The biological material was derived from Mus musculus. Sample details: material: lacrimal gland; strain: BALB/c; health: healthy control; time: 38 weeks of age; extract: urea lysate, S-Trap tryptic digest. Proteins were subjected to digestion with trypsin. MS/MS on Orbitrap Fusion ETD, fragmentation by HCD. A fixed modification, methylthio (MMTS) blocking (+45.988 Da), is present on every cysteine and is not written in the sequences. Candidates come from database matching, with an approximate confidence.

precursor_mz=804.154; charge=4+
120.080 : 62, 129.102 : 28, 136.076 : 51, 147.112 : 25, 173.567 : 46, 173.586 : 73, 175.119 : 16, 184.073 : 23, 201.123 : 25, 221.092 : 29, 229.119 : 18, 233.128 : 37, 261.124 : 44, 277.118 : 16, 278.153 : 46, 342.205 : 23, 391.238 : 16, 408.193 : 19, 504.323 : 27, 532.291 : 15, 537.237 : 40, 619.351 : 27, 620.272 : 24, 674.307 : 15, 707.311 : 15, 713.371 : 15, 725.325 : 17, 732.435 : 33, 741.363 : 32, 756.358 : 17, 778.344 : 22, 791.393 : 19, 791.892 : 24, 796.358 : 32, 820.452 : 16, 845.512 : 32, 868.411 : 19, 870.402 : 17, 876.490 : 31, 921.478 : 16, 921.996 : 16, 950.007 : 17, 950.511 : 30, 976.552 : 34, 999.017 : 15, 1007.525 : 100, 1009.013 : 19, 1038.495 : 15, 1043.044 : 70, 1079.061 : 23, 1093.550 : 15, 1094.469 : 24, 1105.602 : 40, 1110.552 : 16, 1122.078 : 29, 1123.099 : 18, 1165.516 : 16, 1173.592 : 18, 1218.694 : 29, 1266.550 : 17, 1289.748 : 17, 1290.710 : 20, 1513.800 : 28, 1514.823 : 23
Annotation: 1007.525 -> y18^2+, 1043.044 -> y19^2+, 120.080 -> immonium F, 136.076 -> immonium Y, 278.153 -> y2, 261.124 -> y2-NH3, 537.237 -> PYFE internal, 1105.602 -> y9, 976.552 -> y8, 732.435 -> y6, 741.363 -> b6, 845.512 -> y7, 950.511 -> y17^2+ isotope, 1122.078 -> y21^2+, 221.092 -> b2, 1218.694 -> y10, 1513.800 -> y13, 129.102 -> y1-H2O, 504.323 -> y4, 619.351 -> y5, 201.123 -> IS internal, 147.112 -> y1, 342.205 -> LLD internal, 408.193 -> PYF internal, 229.119 -> LD internal, 870.402 -> b7, 950.007 -> y17^2+, 391.238 -> y3, 277.118 -> FE internal, 713.371 -> a6, 999.017 -> y18-NH3^2+
Candidates, best first:
#1 YGIPYFETSAAN[Deamidated]GTNISHAIEMLLDLIMK, probability 75%
#2 YGIPYFETSAANGTN[Deamidated]ISHAIEMLLDLIMK, probability 20%
Same sequence; the site is what is uncertain.
Protein match: Ras-related protein Rab-27A (Rab27a, Q9ERI2); Species: Mus musculus